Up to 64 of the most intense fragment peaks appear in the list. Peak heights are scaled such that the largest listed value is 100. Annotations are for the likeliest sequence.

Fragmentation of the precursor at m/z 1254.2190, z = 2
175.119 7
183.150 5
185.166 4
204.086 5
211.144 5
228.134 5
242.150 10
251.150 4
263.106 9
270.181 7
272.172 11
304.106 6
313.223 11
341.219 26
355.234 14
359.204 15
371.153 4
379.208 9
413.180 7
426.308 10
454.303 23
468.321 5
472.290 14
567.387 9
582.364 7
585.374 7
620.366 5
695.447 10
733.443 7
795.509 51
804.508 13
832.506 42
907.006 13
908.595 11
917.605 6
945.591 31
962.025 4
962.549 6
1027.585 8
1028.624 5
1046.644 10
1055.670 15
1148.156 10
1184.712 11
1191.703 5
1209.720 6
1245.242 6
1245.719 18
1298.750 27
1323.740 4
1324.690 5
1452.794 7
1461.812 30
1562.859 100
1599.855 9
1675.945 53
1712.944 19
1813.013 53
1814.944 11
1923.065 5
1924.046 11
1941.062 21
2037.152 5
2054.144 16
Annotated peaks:
* 175.12 = y1
* 272.17 = y2
* 359.20 = y3
* 472.29 = y4
* 585.37 = y5
* 795.51 = y7
* 908.60 = y8
* 1055.67 = y9
* 1184.71 = y10
* 1298.75 = y11
* 1461.81 = y12
* 1562.86 = y13
* 1675.95 = y14
* 1813.01 = y15
* 907.01 = y15(2+)
* 1941.06 = y16
* 2054.14 = y17
* 1027.59 = y17(2+)
* 1148.16 = y20(2+)
* 270.18 = b3
* 341.22 = b4
* 454.30 = b5
* 567.39 = b6
* 695.45 = b7
* 832.51 = b8
* 945.59 = b9
* 1046.64 = b10
* 1323.74 = b12
* 1452.79 = b13
* 1599.86 = b14
* 1712.94 = b15
* 1923.07 = b17
* 1924.05 = y16-NH3
* 1028.62 = b10-H2O
* 185.17 = a2
* 313.22 = a4
* 426.31 = a5
* 804.51 = a8
* 1245.72 = parent-NH3(2+)
* 183.15 = int(LP-CO)
* 211.14 = int(LP)
* 228.13 = int(VGA)
* 242.15 = int(LQ)
* 251.15 = int(HI)
* 355.23 = int(ILQ)
* 379.21 = int(LQH)
Leading candidate: IVGAILQHITYNEFLPLILSPR
Probability: 0.99
Chemical formula: C119H191N29O30 | Monoisotopic mass: 2506.4312 Da | Mass error: -3.1 ppm | Explained intensity: 88% | Cleavages seen: 19 of 21 | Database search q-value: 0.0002 | Protein match: Peroxidase (PMEA_00003783, A0AAU9WDK4)

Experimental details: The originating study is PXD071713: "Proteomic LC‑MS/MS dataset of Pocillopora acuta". The specimen is from Pocillopora acuta. Conditions of this sample: material: whole larvae (pool of 10); time: stage 4 settler. Digestion protease: trypsin. For these measurements the instrument was Q Exactive HF and fragmentation was done by HCD.